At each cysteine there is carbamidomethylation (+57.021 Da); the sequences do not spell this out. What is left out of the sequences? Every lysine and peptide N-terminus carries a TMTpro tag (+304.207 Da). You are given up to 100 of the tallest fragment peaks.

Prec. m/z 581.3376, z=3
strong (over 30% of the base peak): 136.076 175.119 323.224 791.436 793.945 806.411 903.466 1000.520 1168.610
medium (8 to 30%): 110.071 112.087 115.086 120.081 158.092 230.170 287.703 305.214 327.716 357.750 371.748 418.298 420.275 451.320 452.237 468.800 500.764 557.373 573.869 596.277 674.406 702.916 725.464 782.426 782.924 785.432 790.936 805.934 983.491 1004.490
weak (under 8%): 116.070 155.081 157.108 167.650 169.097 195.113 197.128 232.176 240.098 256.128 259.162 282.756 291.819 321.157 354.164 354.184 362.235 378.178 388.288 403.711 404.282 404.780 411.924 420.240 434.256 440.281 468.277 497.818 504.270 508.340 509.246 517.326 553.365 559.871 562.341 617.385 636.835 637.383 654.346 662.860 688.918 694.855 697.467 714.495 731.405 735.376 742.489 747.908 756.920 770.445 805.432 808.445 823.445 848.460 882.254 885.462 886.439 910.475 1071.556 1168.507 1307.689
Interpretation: LRPAPPPISGGGYR
Probability: 0.99
Mods: only the fixed ones
Calculated monoisotopic mass: 1740.9960 Da
Matched intensity: 53%
Cleavages seen: 12 of 13
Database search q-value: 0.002
Source protein: Fibrinogen beta chain (FGB, P02675)
Location: 59-72
Species: Homo sapiens
Peptide ends: one end was not made by the enzyme
Order taken from the database: none
Matched peaks:
ion	m/z
Imm-R-NH3	112.09
Imm-Y	136.08
y(1)-H2O	157.11
y(1)-NH3	158.09
internal PA	169.10
y(1)	175.12
internal PP	195.11
b(2)++	287.70
cleaved tag	305.21
y(2)-NH3	321.16
b(3)-NH3++	327.72
b(4)++	371.75
y(3)-NH3	378.18
y(8)++	403.71
b(1)	418.30
b(5)++	420.28
y(9)++	452.24
b(6)++	468.80
y(10)++	500.76
y(5)	509.25
b(7)++	517.33
b(2)-NH3	557.37
b(8)++	573.87
y(6)	596.28
b(9)++	617.39
b(10)-NH3++	637.38
y(13)-NH3++	654.35
y(13)++	662.86
b(11)++	674.41
b(12)++	702.92
a(4)	714.50
b(4)-NH3	725.46
b(4)	742.49
y(8)	806.41
y(9)-H2O	885.46
y(9)-NH3	886.44
y(9)	903.47
y(10)-NH3	983.49
y(10)	1000.52
y(11)	1071.56
y(12)	1168.61
y(13)-NH3	1307.69

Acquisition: The sample analysed here came from Homo sapiens. The peptides come from proteins digested with trypsin. Measured on Orbitrap Exploris 480 (HCD).